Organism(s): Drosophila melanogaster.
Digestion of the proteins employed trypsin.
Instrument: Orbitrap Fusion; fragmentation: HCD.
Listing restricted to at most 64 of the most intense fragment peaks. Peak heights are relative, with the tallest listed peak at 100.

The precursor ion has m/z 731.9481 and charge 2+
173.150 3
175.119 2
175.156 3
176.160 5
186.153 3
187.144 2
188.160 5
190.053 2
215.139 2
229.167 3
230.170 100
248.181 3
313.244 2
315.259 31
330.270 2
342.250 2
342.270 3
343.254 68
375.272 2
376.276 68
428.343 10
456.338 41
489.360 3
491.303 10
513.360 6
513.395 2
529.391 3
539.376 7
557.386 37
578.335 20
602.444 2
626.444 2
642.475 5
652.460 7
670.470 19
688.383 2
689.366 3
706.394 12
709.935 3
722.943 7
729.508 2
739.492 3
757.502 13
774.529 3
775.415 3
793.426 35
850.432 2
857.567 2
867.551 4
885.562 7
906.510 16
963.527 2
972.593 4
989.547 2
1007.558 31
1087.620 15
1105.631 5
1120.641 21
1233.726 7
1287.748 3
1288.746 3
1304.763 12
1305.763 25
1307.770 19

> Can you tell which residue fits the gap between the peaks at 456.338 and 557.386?
It works out to 101.048, which fits threonine (T) (residue mass 101.048).

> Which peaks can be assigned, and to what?
int(IT-CO): 187.144
int(IT): 215.139
tag ion: 230.170
a1: 315.259
b1: 343.254
y1: 376.276
a2: 428.343
b2: 456.338
y2: 491.303
a3: 529.391
b3-H2O: 539.376
b3: 557.386
y3: 578.335
a4: 642.475
b4-H2O: 652.460
b4: 670.470
y4-H2O: 688.383
y4-NH3: 689.366
y4: 706.394
prec-H2O 2+: 722.943
a5: 729.508
b5-H2O: 739.492
b5: 757.502
y5-H2O: 775.415
y5: 793.426
a6: 857.567
b6-H2O: 867.551
b6: 885.562
y6: 906.510
b7: 972.593
y7-H2O: 989.547
y7: 1007.558
b8: 1087.620
y8: 1120.641

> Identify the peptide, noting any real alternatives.
(tmt)-LITLSQSDK(tmt) (99%)

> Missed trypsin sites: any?
Missed cleavages: none.

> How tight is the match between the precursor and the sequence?
Expected m/z 731.9477; deviation +0.6 ppm.

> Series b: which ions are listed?
b1, b2, b3, b4, b5, b6, b7 and b8.

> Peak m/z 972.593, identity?
The peak at m/z 972.593 comes from b7, that is, the first 7 residues (LITLSQS), charge 1+.